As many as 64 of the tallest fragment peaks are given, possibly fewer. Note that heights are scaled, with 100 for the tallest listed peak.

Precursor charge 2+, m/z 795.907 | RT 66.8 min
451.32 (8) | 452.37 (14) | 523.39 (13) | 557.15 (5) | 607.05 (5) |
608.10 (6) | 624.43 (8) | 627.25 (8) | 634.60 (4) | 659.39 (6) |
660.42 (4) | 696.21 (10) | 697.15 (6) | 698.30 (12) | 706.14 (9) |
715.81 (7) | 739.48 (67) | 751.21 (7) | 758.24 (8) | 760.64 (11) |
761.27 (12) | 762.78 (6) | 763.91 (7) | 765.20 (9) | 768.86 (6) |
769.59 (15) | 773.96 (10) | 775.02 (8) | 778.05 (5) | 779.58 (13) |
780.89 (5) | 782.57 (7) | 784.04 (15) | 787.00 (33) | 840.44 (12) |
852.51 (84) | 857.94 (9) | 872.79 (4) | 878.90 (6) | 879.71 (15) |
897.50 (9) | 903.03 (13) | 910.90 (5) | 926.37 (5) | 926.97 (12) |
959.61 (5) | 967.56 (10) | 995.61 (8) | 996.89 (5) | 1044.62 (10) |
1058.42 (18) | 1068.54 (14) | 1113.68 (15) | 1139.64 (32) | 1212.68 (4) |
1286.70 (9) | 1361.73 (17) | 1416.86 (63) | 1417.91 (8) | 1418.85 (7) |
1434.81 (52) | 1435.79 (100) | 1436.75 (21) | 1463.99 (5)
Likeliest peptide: (tmtpro)-FATDTGYAVADR
Estimated probability: 99%
Formula: C64[13C]7H108N16[15N]2O23
Cleavages seen: 7 of 11
Source protein: Acyl-CoA dehydrogenase (DEJ51_32375, A0A5P2E048)
Location: 324-335
Species: Streptomyces venezuelae
Observed mass: 1589.799 Da
Order not shown by the fragments: Y7-D11
Ions assigned: {"b1": 452.37, "b2": 523.39, "b3": 624.43, "b4": 739.48, "prec-H2O²⁺": 787.00, "b5": 840.44, "y8": 852.51, "b6": 897.50, "y9": 967.56, "y10": 1068.54, "b8-H2O": 1113.68, "y11": 1139.64, "b9-H2O": 1212.68, "b11": 1416.86, "b11+i": 1417.91}

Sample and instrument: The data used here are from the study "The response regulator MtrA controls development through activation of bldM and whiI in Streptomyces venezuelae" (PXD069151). This one is from Streptomyces venezuelae. Experimental condition: strain: NRRL B-65442; material: mycelium from agar colonies; time: 5 days; mixed channels: wild type and mtrA deletion, each on MYM agar and R2YE agar; genome: NZ_CP018074.1. Protease: trypsin. Instrument = Orbitrap Eclipse; fragmentation = CID. Fragments were measured at unit resolution, so match them within 0.5 m/z.